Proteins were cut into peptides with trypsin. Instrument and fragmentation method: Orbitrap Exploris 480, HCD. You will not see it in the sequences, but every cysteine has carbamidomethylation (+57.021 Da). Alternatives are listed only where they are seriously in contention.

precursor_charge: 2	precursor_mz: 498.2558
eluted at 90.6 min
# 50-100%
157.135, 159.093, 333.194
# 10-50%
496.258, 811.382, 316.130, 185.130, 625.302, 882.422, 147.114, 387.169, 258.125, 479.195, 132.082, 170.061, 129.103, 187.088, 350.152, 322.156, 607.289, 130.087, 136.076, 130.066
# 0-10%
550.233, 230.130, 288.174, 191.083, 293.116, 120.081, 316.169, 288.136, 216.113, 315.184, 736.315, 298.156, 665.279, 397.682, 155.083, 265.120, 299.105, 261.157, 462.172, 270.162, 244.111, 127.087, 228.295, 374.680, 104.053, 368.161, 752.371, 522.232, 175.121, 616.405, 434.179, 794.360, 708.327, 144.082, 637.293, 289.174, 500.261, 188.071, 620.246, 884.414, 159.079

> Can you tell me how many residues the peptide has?
7 residues long.

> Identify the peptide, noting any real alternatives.
LAWEYWK
Confidence: 0.99
Other possibilities: none

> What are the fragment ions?
147.114 y1; 333.194 y2; 496.258 y3; 625.302 y4; 811.382 y5; 882.422 y6; 185.130 b2; 129.103 y1-H2O; 130.087 y1-NH3; 315.184 y2-H2O; 316.169 y2-NH3; 607.289 y4-H2O; 794.360 y5-NH3; 397.682 y5-NH3++; 157.135 a2; 230.130 internal AW-CO; 258.125 internal AW; 265.120 internal EY-CO; 288.136 internal WE-CO; 293.116 internal EY; 316.130 internal WE; 322.156 internal YW-CO; 350.152 internal YW; 387.169 internal AWE; 479.195 internal WEY; 550.233 internal AWEY; 665.279 internal WEYW; 136.076 immonium Y; 159.093 immonium W

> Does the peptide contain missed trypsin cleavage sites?
Zero missed sites.